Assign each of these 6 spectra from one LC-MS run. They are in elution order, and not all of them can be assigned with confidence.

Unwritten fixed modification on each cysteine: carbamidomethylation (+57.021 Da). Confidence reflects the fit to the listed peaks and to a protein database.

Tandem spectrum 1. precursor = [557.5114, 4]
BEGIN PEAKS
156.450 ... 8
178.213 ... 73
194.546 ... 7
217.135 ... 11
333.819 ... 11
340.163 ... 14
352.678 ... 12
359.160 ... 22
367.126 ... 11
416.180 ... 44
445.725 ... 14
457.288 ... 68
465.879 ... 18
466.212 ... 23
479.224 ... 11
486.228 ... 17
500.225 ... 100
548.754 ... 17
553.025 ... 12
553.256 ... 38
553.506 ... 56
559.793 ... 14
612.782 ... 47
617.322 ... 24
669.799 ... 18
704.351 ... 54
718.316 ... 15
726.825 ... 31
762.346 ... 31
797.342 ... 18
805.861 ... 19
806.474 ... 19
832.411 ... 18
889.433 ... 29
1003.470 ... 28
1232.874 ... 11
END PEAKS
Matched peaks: none made
Candidates: no reliable match

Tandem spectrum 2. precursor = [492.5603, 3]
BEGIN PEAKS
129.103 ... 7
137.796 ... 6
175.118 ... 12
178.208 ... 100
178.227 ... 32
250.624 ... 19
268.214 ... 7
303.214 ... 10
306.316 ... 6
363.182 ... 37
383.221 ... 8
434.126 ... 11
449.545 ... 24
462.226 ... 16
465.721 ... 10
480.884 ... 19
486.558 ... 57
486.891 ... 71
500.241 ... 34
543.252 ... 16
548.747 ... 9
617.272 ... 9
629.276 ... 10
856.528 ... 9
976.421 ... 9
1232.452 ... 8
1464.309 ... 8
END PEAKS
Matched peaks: [(175.118, "y(1)"), (363.182, "y(3)"), (500.241, "y(4)"), (250.624, "y(4)++"), (629.276, "y(5)"), (617.272, "y(9)++"), (449.545, "y(10)+++"), (976.421, "b(7)"), (548.747, "b(8)-NH3++"), (486.558, "parent-H2O+++"), (486.891, "parent-NH3+++")]
Candidates:
1. ELRKCCEHGMR 90%
Formula: C57H98N22O18S3; Calculated mass: 1474.6592 Da; Bonds covered: 6 of 10; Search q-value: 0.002; Order not fixed by the main ion series: R3-C6, G9-M10

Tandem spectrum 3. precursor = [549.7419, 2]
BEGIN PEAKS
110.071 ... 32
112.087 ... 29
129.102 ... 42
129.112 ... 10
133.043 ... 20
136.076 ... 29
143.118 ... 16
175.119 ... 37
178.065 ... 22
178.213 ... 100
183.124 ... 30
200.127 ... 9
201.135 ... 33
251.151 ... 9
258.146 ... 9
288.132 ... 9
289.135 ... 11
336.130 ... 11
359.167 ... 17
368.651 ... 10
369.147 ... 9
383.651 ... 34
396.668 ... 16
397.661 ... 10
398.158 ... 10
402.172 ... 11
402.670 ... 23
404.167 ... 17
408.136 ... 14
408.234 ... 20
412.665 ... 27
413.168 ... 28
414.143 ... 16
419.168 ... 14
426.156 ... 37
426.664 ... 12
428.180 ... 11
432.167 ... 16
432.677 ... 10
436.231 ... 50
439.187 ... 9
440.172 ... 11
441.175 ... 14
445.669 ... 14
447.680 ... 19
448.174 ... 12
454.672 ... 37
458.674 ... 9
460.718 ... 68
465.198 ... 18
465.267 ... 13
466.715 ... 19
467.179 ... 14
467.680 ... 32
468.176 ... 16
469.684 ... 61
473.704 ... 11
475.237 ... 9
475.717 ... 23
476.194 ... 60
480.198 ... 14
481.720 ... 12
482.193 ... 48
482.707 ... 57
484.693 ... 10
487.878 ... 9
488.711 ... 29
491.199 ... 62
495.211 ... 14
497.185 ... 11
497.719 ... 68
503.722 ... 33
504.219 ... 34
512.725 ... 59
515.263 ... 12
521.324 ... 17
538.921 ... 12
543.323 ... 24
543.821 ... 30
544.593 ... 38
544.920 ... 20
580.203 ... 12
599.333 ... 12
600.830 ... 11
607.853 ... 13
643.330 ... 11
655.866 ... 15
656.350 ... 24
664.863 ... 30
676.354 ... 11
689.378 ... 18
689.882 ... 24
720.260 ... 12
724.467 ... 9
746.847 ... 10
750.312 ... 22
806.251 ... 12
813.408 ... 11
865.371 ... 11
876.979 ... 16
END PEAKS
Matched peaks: none made
Candidates: unidentified

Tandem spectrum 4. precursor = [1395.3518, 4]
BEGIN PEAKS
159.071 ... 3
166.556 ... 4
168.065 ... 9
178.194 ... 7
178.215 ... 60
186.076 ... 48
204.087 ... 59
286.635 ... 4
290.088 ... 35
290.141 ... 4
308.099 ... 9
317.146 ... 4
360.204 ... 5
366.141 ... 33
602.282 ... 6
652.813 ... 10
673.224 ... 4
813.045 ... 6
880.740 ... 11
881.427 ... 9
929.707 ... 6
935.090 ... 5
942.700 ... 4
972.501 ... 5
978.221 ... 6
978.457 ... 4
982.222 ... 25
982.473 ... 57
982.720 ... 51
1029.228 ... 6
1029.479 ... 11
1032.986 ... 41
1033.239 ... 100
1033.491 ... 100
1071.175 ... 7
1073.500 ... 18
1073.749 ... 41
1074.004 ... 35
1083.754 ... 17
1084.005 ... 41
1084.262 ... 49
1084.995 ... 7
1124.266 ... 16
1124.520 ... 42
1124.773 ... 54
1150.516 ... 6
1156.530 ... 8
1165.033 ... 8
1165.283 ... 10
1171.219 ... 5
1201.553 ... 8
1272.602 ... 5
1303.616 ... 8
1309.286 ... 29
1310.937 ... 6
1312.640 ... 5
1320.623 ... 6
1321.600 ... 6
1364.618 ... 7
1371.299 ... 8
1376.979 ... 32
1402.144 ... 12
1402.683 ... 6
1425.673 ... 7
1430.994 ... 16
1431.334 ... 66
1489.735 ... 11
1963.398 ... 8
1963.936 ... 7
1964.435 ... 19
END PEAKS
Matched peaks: none made
Candidates: not identified

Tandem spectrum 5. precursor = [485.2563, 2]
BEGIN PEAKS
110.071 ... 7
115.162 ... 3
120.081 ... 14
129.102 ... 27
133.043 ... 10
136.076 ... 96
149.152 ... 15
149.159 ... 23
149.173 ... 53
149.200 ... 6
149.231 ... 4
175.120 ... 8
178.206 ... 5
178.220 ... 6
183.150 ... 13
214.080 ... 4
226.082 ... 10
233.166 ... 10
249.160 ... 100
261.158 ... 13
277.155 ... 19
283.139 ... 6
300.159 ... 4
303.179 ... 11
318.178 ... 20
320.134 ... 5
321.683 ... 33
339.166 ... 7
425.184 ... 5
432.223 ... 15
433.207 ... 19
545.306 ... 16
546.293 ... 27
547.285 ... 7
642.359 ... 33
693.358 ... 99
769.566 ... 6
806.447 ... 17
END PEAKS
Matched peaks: [(175.120, "y(1)"), (433.207, "y(3)"), (546.293, "y(4)"), (693.358, "y(5)"), (277.155, "b(2)"), (249.160, "a(2)"), (233.166, "internal FL-CO"), (261.158, "internal FL"), (120.081, "F immonium"), (136.076, "Y immonium")]
Candidates:
1. IYFLEER 55%
2. something unlisted 45%

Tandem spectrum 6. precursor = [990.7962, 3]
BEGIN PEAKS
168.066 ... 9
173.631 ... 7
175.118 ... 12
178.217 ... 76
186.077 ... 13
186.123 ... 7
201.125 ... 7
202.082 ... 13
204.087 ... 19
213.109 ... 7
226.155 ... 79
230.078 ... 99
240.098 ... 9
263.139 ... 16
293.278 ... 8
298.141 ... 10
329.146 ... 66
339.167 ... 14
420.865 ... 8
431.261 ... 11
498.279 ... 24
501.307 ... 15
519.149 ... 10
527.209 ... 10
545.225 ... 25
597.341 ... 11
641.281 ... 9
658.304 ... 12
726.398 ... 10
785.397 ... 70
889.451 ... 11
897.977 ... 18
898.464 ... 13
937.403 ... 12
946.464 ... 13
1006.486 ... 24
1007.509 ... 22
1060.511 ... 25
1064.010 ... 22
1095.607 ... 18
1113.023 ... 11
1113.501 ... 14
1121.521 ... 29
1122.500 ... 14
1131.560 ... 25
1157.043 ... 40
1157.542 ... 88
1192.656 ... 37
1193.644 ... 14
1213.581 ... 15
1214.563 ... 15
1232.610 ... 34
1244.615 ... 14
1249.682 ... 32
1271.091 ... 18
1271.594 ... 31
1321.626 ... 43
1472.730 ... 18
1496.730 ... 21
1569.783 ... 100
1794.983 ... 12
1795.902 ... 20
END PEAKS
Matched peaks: none made
Candidates: unidentified

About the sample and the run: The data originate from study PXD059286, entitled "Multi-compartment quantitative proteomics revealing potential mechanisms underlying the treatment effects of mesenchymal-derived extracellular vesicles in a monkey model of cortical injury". The sample analysed here came from Macaca mulatta. The sample: material: depleted plasma; health: cortical injury of primary motor cortex; time: 14 days after injury (before second infusion). The digesting enzyme was trypsin. Fragmentation by HCD; spectra measured on Orbitrap Fusion Lumos.